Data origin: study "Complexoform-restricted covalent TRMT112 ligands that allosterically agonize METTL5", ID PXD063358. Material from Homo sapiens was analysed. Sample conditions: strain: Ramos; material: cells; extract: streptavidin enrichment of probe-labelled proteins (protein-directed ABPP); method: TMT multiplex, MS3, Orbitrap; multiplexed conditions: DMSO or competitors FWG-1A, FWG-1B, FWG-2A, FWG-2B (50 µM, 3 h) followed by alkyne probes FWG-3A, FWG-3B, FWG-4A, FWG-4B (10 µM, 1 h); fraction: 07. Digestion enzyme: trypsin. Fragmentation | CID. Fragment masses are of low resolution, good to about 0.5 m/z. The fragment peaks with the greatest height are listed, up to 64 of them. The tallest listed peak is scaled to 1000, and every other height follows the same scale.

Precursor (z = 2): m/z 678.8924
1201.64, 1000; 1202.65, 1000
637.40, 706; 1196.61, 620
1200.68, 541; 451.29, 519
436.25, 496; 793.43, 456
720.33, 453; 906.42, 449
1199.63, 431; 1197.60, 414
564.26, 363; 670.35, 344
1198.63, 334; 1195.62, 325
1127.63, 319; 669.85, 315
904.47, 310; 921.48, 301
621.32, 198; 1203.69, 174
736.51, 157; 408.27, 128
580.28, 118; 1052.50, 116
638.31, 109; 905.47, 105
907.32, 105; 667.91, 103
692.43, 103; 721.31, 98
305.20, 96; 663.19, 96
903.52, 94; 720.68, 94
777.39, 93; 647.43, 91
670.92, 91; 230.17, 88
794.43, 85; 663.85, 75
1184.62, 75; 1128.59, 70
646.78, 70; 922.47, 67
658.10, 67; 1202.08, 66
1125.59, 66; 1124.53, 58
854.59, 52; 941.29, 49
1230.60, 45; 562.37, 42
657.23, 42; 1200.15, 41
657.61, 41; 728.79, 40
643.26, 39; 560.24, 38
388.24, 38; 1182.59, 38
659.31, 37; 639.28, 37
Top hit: [TMTpro]-MQGVGEK[TMTpro]
Estimated probability: 0.99
Molecular formula: C46[13C]14H103N11[15N]4O17S
Calculated monoisotopic mass: 1355.7728 Da
Mass error: -1.9 ppm
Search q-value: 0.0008
From protein: Ubiquitin carboxyl-terminal hydrolase 22 (USP22, Q9UPT9)
Taxon: Homo sapiens
Interpreted peaks: 637.40 [y3], 451.29 [y1], 436.25 [b1], 793.43 [y5], 720.33 [b4], 906.42 [b6], 564.26 [b2], 669.85 [precursor-H2O++], 921.48 [y6], 621.32 [b3], 736.51 [y4], 408.27 [a1], 580.28 [y2], 638.31 [y3 isotope], 907.32 [b6 isotope], 903.52 [y6-H2O], 777.39 [b5], 794.43 [y5 isotope], 922.47 [y6 isotope], 562.37 [y2-H2O], 388.24 [y5-H2O++]